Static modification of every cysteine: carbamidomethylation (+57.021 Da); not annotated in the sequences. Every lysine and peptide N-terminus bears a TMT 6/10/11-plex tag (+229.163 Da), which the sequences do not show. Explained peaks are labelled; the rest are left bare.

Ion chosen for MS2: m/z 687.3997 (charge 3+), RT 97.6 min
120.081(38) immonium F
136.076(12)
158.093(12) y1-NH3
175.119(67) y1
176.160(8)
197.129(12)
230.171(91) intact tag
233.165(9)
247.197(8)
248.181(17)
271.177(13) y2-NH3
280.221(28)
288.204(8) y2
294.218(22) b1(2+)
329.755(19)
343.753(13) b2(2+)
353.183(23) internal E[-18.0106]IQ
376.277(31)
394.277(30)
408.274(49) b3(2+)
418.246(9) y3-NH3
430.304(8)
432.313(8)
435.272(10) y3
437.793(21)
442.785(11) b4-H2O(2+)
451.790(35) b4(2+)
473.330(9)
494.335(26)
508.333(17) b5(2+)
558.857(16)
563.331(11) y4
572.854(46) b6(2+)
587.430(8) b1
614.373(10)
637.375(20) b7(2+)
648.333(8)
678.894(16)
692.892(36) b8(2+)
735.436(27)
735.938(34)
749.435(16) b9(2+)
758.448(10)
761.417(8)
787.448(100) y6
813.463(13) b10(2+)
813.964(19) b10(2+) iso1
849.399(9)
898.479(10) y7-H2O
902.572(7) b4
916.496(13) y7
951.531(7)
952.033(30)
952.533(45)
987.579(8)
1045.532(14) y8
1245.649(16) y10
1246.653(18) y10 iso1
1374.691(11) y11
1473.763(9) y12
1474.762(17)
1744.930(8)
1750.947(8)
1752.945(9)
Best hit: KVESLEEE[-18.0106]IQFLR [probable, 90%]
Mods: dehydration on E8
Theoretical neutral mass: 2059.1719 Da
Error: +2.6 ppm
Intensity explained: 60%
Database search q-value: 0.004
Source protein: Glial fibrillary acidic protein (Gfap, P03995)
Position in protein: 186-198
Neutral mass: 2059.177 Da
Order not fixed by the main ion series: none

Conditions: Sample organism: Mus musculus. Sample details: material: spinal cord, Triton X-100 insoluble fraction; extract: 0.5% Triton X-100 insoluble fraction. The protein sample was treated with trypsin for digestion. Instrument = Orbitrap Fusion Lumos.